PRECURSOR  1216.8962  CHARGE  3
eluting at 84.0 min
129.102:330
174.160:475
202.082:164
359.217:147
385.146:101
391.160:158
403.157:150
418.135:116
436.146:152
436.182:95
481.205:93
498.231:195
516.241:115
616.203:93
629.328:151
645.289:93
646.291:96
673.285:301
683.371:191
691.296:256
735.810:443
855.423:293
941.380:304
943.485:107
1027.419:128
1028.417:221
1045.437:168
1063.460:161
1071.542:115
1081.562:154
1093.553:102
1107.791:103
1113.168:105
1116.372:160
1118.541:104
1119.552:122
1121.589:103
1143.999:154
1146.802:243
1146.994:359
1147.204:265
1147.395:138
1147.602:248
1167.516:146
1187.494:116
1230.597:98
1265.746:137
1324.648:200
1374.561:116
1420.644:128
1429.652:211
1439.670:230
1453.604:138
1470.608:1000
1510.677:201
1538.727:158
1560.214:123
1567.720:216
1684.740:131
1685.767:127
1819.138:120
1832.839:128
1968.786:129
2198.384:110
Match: NSNSLIYYALDVYAYDVTIPGEGC[Carbamidomethyl]N[Deamidated]GDGTSYKK (0.90)
Modifications: carbamidomethylation on C24 and deamidation on N25 | Chemical formula: C161H238N38O57S | Theoretical neutral mass: 3647.6614 Da | Precursor error: +1.5 ppm | Share of listed intensity explained: 34% | Protein: pH-regulated antigen PRA1 (PRA1, P87020) | Protein's organism: Candida albicans | Observed mass: 3647.667 Da | Stretches of unproven order: N1-S2, N3-S4, Y7-V17, T18-I19, P20-E22, G23-N25, G26-D27, G28-K33
Labelled peaks:
- y1-H2O, 129.102
- b2, 202.082
- b4-H2O, 385.146
- b4, 403.157
- b5-H2O, 498.231
- b5, 516.241
- internal PGEGC[Carbamidomethyl]N[Deamidated], 616.203
- b6, 629.328
- y6, 683.371
- y14(2+), 735.810
- y8, 855.423
- y11, 1187.494
- y26-NH3(2+), 1420.644
- y14-NH3, 1453.604
- y14, 1470.608
- y27(2+), 1510.677
- y16, 1684.740

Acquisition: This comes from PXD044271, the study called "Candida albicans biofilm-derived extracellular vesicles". In terms of species, the sample is from Candida albicans. Experimental condition: strain: SC5314; material: biofilm-derived extracellular vesicles; medium: RPMI 1640 with HEPES; time: 48 h biofilm growth. The sample was digested using trypsin. Mass spectrometer: Q Exactive HF.